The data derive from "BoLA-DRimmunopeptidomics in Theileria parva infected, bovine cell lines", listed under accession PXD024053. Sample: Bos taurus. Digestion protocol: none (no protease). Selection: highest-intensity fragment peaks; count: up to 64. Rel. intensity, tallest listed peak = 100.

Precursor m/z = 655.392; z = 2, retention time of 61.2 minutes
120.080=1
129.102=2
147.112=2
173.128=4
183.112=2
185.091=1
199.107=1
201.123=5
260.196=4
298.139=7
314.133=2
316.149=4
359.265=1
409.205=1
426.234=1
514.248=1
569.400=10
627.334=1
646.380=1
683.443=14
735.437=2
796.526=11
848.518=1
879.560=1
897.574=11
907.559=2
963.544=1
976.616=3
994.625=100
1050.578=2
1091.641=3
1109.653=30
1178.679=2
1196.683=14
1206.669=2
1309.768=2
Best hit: LSDPTLNPLVLK
Estimated confidence: high, 99%
Mods: none; Theoretical neutral mass: 1308.7653 Da; Source protein: Apolipoprotein B (APOB, E1BNR0); Organism: Bos taurus; Residues the ladder does not order: P8-L9
Peak identities: {"129.102": "y1-H2O", "147.112": "y1", "173.128": "a2", "183.112": "b2-H2O", "199.107": "int PT", "201.123": "b2", "260.196": "y2", "298.139": "b3-H2O", "314.133": "int DPT", "316.149": "b3", "359.265": "y3", "426.234": "int PTLN", "514.248": "b5", "569.400": "y5", "627.334": "b6", "646.380": "precursor-H2O 2+", "683.443": "y6", "796.526": "y7", "879.560": "y8-H2O", "897.574": "y8", "976.616": "y9-H2O", "994.625": "y9", "1050.578": "b10", "1091.641": "y10-H2O", "1109.653": "y10", "1178.679": "y11-H2O", "1196.683": "y11", "1309.768": "precursor"}